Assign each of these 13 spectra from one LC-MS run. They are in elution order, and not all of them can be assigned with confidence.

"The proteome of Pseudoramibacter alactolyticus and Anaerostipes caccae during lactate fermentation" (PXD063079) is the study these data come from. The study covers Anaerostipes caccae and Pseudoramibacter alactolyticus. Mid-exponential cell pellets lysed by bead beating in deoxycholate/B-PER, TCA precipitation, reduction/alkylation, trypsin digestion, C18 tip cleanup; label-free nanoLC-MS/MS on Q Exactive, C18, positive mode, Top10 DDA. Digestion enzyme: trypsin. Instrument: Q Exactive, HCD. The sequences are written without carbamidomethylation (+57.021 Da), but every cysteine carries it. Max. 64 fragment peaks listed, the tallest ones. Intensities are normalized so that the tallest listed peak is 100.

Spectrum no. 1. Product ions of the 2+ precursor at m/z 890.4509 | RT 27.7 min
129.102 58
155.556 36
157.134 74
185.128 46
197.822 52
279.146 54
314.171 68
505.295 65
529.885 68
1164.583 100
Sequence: LAEMGLSLSQEDKTKE picked at isotope +1 (prob. 85%)
Elemental formula: C74H127N19O29S | Protein match: DNA-directed RNA polymerase subunit alpha (rpoA, E6MHJ7) | Order taken from the database: L1-A2, M4-L6, S7-D12, K13-E16
Interpreted peaks: 505.295 -> y4, 1164.583 -> y10, 185.128 -> b2, 314.171 -> b3, 157.134 -> a2

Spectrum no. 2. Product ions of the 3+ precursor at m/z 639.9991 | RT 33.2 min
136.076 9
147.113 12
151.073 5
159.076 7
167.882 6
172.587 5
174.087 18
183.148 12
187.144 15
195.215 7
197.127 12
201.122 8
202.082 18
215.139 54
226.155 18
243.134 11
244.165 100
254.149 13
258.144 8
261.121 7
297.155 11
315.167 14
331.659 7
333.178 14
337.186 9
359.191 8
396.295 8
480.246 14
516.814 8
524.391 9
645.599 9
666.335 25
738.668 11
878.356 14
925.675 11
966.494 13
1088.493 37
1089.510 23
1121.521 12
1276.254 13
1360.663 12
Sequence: NSLTGLPIGGGKGGSDFDPK picked at isotope +1 (prob. 90%)
Elemental formula: C83H133N23O29 | Protein match: Glutamate dehydrogenase (HMP0721_0785, E6MFM4) | Order taken from the database: N1-S2, T4-L6, P7-I8, G9-F17
Interpreted peaks: 147.113 -> y1, 244.165 -> y2, 359.191 -> y3, 1121.521 -> y12, 666.335 -> y14++, 202.082 -> b2, 315.167 -> b3, 226.155 -> y2-H2O, 297.155 -> b3-H2O, 174.087 -> a2

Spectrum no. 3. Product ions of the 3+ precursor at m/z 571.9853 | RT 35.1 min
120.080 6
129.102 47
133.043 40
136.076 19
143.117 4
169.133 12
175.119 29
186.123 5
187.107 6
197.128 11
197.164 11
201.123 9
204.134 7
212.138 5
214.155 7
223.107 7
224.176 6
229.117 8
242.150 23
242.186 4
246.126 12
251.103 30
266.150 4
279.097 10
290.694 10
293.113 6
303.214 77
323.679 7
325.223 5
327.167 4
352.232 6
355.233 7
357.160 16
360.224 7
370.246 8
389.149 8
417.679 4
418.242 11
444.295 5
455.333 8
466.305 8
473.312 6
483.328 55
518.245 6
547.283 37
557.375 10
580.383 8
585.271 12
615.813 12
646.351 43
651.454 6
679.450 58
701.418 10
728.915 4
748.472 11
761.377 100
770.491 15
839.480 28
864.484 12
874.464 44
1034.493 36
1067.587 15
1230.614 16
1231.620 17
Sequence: KLQLPVCIDVEDKR picked at isotope +1 (prob. 99%)
Elemental formula: C74H129N21O23S | Protein match: Glycosyl hydrolase family 25 (HMP0721_0693, E6MFB0) | Order taken from the database: K1-L2
Interpreted peaks: 175.119 -> y1, 303.214 -> y2, 418.242 -> y3, 547.283 -> y4, 646.351 -> y5, 323.679 -> y5++, 761.377 -> y6, 874.464 -> y7, 1034.493 -> y8, 1230.614 -> y10, 615.813 -> y10++, 242.186 -> b2, 370.246 -> b3, 483.328 -> b4, 580.383 -> b5, 290.694 -> b5++, 679.450 -> b6, 839.480 -> b7, 1067.587 -> b9, 224.176 -> b2-H2O, 352.232 -> b3-H2O, 466.305 -> b4-NH3, 455.333 -> a4, 651.454 -> a6, 169.133 -> PV-CO internal, 197.128 -> PV internal, 201.123 -> ID-CO internal, 214.155 -> LQ-CO internal, 229.117 -> ID internal, 242.150 -> LQ internal, 355.233 -> LQL internal, 357.160 -> PVC internal, 389.149 -> CID internal, 585.271 -> PVCID internal, 133.043 -> immonium C(cam), 1231.620 -> y10 M+1

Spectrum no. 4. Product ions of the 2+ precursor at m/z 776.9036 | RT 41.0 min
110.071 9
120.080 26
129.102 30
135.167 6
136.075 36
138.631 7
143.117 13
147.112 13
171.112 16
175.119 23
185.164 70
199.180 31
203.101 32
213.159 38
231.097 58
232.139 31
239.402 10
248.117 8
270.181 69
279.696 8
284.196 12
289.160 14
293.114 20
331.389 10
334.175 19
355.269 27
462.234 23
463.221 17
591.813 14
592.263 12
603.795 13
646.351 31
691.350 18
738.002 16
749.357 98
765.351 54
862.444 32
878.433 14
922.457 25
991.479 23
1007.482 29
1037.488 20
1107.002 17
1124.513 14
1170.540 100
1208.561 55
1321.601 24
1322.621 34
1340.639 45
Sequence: VIGIYEIP[+15.9949]AYENR (prob. 65%)
Interpreted peaks: 175.119 -> y1, 289.160 -> y2, 765.351 -> y6, 878.433 -> y7, 1007.482 -> y8, 1170.540 -> y9, 1340.639 -> y11, 213.159 -> b2, 270.181 -> b3, 1322.621 -> y11-H2O, 185.164 -> a2, 284.196 -> IGI internal, 334.175 -> GIY internal, 463.221 -> GIYE internal, 136.075 -> immonium Y

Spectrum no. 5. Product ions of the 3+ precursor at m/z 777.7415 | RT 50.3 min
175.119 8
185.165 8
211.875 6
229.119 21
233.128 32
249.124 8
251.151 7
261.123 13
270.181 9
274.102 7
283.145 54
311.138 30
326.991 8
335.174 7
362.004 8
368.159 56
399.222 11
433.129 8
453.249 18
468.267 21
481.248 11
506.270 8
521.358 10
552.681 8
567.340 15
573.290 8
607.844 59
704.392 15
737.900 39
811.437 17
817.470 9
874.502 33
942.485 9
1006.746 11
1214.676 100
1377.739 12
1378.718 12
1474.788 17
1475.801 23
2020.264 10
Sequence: FYGLVEFPYPSGVGLHVGHVR picked at isotope +1 (prob. 99%)
Elemental formula: C112H160N28O27 | Protein match: Leucine--tRNA ligase (leuS, E6MFM6) | Order taken from the database: F1-Y2, V5-E6, P10-V13, G18-V20
Interpreted peaks: 175.119 -> y1, 468.267 -> y4, 567.340 -> y5, 704.392 -> y6, 817.470 -> y7, 874.502 -> y8, 1214.676 -> y12, 607.844 -> y12++, 1377.739 -> y13, 1474.788 -> y14, 737.900 -> y14++, 811.437 -> y15++, 311.138 -> b2, 368.159 -> b3, 481.248 -> b4, 283.145 -> a2, 453.249 -> a4, 229.119 -> VE internal, 233.128 -> PY-CO internal, 251.151 -> LH internal, 261.123 -> PY internal, 270.181 -> GLV internal, 399.222 -> GLVE internal, 1475.801 -> y14 M+1

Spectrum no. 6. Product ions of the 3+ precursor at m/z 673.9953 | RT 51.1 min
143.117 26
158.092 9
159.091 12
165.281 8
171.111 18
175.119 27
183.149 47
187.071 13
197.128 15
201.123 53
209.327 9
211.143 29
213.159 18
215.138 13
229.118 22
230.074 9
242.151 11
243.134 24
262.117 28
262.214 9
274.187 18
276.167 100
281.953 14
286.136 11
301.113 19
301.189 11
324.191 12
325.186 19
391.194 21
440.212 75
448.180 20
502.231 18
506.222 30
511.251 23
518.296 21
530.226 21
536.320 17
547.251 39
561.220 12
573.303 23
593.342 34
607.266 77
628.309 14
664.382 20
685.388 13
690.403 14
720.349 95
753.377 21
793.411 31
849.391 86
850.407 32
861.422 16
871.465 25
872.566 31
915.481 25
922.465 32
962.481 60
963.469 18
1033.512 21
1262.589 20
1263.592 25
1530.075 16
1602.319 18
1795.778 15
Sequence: ADFNVPINDALEITDDTR picked at isotope +1 (prob. 99%)
Elemental formula: C86H135N23O33 | Protein match: Phosphoglycerate kinase (pgk, E6MEK8) | Order taken from the database: A1-D2, F3-N4, P6-I7, N8-D9
Interpreted peaks: 175.119 -> y1, 276.167 -> y2, 391.194 -> y3, 506.222 -> y4, 607.266 -> y5, 720.349 -> y6, 849.391 -> y7, 962.481 -> y8, 1033.512 -> y9, 1262.589 -> y11, 187.071 -> b2, 448.180 -> b4, 547.251 -> b5, 158.092 -> y1-NH3, 530.226 -> b5-NH3, 301.113 -> NDA internal, 325.186 -> PIN internal, 440.212 -> PIND internal, 511.251 -> PINDA internal, 1263.592 -> y11 M+1

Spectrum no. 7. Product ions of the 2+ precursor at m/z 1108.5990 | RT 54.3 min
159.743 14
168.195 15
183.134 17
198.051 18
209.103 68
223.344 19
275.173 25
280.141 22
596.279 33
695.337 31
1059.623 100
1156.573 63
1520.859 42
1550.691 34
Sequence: AHASTAGVANYLPAVSGFLIQK picked at isotope +1 (prob. 90%)
Elemental formula: C101H159N27O29 | Protein match: Phosphoglycerate kinase (pgk, E6MEK8) | Order taken from the database: A1-H2, S4-G7, A9-L12, P13-I20, Q21-K22
Interpreted peaks: 275.173 -> y2, 1059.623 -> y10, 1520.859 -> y14, 209.103 -> b2, 280.141 -> b3, 596.279 -> b7, 1156.573 -> b12

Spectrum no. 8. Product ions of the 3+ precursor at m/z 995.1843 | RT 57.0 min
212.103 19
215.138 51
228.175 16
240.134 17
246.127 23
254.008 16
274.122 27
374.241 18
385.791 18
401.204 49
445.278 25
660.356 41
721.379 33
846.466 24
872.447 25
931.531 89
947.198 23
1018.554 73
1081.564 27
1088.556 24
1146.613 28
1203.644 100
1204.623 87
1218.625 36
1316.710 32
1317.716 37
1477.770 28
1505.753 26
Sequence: TIADIYQKDGISSLCLGQSPLFEAAGVK picked at isotope +2 (prob. 90%)
Elemental formula: C132H213N33O43S | Protein match: LUD domain-containing protein (HMP0721_2472, E6MKD6) | Order taken from the database: T1-I2, A3-D4, I5-I11, S12-C15, P20-L21, A25-K28
Interpreted peaks: 374.241 -> y4, 445.278 -> y5, 721.379 -> y7, 931.531 -> y9, 1018.554 -> y10, 1146.613 -> y11, 1203.644 -> y12, 1316.710 -> y13, 215.138 -> b2, 401.204 -> b4, 1218.625 -> b11, 1204.623 -> b22++, 246.127 -> LC-CO internal, 274.122 -> LC internal, 1317.716 -> y13 M+1

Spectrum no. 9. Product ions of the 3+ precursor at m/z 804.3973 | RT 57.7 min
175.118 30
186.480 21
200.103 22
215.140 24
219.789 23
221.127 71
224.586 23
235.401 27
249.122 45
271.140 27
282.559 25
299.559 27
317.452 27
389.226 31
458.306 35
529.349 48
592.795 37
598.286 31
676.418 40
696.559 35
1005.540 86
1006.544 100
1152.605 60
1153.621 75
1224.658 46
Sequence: TFYAAAFGDGGQAFGGNTFAVALR picked at isotope +2 (prob. 90%)
Elemental formula: C111H157N29O32 | Protein match: Uncharacterized protein (HMP0721_0201, E6MDW8) | Order taken from the database: T1-F2, Y3-A13, G15-T18, V21-L23
Interpreted peaks: 175.118 -> y1, 458.306 -> y4, 529.349 -> y5, 676.418 -> y6, 1005.540 -> y10, 1152.605 -> y11, 249.122 -> b2, 221.127 -> a2, 200.103 -> QA internal, 1006.544 -> y10 M+1

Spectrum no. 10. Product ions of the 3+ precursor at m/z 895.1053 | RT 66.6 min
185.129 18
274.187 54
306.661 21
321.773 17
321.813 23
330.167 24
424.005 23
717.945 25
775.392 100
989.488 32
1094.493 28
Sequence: AILDGELDDVSEAAFFNVGTIDDVR picked at isotope +2 (prob. 40%) / AILDGELDDVSEAAFFN[+0.9840]VGTIDDVR picked at isotope +1 (prob. 20%)
Deamidation and a 13C precursor both add about 1 Da.
Interpreted peaks (best match): 274.187 -> y2, 775.392 -> y7, 185.129 -> b2, 330.167 -> TID internal

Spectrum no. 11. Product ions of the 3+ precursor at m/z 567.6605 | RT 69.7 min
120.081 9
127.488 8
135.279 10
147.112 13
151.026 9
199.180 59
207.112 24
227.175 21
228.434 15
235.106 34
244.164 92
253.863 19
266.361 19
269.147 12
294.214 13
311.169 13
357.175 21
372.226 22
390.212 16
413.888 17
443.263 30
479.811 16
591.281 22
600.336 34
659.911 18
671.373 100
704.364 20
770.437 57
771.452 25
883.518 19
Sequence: IISFIDQIVAEVGAPK picked at isotope +1 (prob. 99%)
Elemental formula: C79H130N18O23 | Protein match: Polyribonucleotide nucleotidyltransferase (pnp, E6MFH3) | Order taken from the database: S3-Q7, E11-V12, G13-A14
Interpreted peaks: 147.112 -> y1, 244.164 -> y2, 372.226 -> y4, 600.336 -> y6, 671.373 -> y7, 770.437 -> y8, 883.518 -> y9, 227.175 -> b2, 443.263 -> b4-H2O, 199.180 -> a2, 207.112 -> SF-CO internal, 235.106 -> SF internal, 357.175 -> IDQ internal, 120.081 -> immonium F

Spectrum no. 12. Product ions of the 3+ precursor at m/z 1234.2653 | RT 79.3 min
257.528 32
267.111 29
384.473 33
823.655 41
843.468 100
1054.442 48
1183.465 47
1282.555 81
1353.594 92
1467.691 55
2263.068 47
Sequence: IQGIGAGFVPDTLNTDIYDEIIAVENDDAFDTTR picked at isotope +2 (prob. 55%)
Interpreted peaks: 1054.442 -> y9, 1183.465 -> y10, 1282.555 -> y11, 1353.594 -> y12, 843.468 -> b9

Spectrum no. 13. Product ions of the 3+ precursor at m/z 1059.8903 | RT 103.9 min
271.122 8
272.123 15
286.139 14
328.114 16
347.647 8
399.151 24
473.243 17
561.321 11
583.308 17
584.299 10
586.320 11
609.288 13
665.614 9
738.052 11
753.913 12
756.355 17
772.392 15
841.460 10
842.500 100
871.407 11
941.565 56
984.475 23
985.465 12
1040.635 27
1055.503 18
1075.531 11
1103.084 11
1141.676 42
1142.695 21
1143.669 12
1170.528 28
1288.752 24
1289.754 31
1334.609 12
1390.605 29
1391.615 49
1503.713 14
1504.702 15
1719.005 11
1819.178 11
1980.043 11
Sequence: DPDAPIFDIADYGIVGDLFTVVPALTEAIK picked at isotope +2 (prob. 98%)
Elemental formula: C148H227N31O46 | Protein match: Electron transfer flavoprotein FAD-binding domain protein (etfA, E6MI07) | Order taken from the database: D1-D3, P5-I6, D8-I9, Y12-G13, V15-L18, P23-L25, T26-K30
Interpreted peaks: 561.321 -> y5, 842.500 -> y8, 941.565 -> y9, 1040.635 -> y10, 1141.676 -> y11, 1288.752 -> y12, 328.114 -> b3, 399.151 -> b4, 609.288 -> b6, 756.355 -> b7, 984.475 -> b9, 1055.503 -> b10, 1170.528 -> b11, 1390.605 -> b13, 1503.713 -> b14, 272.123 -> VGD internal, 286.139 -> GDL internal, 583.308 -> PALTEA internal, 586.320 -> PIFDI internal, 1289.754 -> y12 M+1, 1391.615 -> b13 M+1